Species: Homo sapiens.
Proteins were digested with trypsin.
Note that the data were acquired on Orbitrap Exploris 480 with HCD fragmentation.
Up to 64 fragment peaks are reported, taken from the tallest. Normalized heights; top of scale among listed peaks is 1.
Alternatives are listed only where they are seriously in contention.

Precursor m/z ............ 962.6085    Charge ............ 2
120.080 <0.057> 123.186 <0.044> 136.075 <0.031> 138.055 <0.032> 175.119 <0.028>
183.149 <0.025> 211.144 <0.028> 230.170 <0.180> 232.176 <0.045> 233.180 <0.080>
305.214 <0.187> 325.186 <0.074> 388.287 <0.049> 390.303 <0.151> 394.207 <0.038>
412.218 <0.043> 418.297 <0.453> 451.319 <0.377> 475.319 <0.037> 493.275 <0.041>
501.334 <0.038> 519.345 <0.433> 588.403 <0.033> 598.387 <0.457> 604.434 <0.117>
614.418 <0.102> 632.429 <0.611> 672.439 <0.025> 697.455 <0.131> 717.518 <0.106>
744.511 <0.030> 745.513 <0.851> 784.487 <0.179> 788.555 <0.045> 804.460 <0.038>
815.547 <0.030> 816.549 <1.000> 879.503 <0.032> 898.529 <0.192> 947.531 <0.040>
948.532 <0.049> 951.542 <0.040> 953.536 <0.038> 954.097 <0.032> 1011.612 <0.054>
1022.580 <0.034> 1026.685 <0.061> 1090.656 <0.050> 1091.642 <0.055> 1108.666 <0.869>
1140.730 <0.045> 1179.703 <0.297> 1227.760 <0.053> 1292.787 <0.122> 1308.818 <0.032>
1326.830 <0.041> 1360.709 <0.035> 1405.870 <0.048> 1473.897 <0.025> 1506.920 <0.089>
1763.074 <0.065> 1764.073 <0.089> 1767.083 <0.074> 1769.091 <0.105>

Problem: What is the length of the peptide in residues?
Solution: Length: 12 residues.

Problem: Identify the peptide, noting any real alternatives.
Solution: (tmtpro)-LTLLAPLNSVFK(tmtpro)
Estimated probability: 0.99

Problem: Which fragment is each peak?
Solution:
- 120.080: imm(F)
- 183.149: internal PL-CO
- 211.144: internal PL
- 305.214: cleaved tag
- 325.186: internal PLN
- 390.303: a1
- 412.218: internal PLNS
- 418.297: b1
- 451.319: y1
- 501.334: b2-H2O
- 519.345: b2
- 598.387: y2
- 604.434: a3
- 614.418: b3-H2O
- 632.429: b3
- 697.455: y3
- 717.518: a4
- 745.513: b4
- 784.487: y4
- 788.555: a5
- 816.549: b5
- 898.529: y5
- 954.097: parent-NH3^2+
- 1011.612: y6
- 1026.685: b7
- 1090.656: y7-H2O
- 1091.642: y7-NH3
- 1108.666: y7
- 1140.730: b8
- 1179.703: y8
- 1227.760: b9
- 1292.787: y9
- 1308.818: b10-H2O
- 1326.830: b10
- 1405.870: y10
- 1473.897: b11
- 1506.920: y11

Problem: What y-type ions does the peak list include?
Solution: y1, y2, y3, y4, y5, y6, y7, y8, y9, y10 and y11.

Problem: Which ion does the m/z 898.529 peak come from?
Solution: Ion y5 is the peak at m/z 898.529: the last 5 residues (NSVFK), charge 1+.

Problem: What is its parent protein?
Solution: Transforming growth factor-beta-induced protein ig-h3 (TGFBI, Q15582), residues 410 to 421.